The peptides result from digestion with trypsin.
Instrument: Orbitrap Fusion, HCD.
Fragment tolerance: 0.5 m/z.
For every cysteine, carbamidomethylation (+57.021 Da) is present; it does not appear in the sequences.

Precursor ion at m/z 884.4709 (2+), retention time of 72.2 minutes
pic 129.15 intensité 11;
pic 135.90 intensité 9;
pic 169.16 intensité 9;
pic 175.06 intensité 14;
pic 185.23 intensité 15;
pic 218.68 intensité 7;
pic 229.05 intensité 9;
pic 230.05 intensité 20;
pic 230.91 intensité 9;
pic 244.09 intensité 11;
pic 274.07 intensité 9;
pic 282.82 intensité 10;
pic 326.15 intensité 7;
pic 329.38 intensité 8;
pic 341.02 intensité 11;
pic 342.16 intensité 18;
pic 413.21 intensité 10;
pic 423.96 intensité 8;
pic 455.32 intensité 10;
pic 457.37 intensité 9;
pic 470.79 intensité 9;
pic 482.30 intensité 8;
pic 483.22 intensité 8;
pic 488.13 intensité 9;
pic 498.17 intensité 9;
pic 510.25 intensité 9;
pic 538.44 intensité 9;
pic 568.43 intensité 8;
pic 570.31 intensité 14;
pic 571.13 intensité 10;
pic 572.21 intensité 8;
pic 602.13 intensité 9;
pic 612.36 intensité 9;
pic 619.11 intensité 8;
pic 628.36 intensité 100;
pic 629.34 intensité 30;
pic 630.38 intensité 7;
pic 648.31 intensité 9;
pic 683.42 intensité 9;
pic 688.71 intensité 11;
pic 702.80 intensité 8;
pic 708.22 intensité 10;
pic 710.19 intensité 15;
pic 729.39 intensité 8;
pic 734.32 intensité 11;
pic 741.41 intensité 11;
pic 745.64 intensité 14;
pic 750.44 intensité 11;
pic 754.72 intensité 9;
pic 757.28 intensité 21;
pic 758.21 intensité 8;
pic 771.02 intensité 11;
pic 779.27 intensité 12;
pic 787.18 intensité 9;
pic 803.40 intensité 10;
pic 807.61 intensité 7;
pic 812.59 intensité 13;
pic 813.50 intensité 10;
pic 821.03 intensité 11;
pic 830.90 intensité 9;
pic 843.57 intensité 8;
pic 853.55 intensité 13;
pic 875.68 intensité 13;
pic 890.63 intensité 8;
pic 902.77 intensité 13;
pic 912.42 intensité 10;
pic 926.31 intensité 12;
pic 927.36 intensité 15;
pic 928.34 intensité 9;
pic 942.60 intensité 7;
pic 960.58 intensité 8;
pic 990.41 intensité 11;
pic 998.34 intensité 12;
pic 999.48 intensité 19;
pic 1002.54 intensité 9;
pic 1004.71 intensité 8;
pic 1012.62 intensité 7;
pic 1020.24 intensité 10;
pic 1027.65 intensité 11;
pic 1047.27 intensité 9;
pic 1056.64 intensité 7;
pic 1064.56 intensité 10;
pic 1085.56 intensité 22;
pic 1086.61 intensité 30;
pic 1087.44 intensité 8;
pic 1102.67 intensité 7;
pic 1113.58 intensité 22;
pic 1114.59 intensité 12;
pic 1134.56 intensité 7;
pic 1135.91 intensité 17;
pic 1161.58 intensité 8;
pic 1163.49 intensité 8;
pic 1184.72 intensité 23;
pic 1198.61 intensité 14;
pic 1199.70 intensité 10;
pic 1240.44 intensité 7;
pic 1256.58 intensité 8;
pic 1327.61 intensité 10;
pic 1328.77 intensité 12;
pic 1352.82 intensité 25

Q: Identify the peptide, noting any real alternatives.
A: LDLVEISADAIPPVCR, 99%

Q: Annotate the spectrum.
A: y1 (175.06), b2 (229.05), b3 (342.16), a4 (413.21), b5 (570.31), y5 (628.36), y5 M+1 (629.34), b6 (683.42), y6 (741.41), y7 (812.59), p-H2O^2+ (875.68), y8 (927.36), y8 M+1 (928.34), b10 (1027.65), y10 (1085.56), y11 (1198.61), y11 M+1 (1199.70), y12 (1327.61)

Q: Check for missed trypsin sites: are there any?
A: No.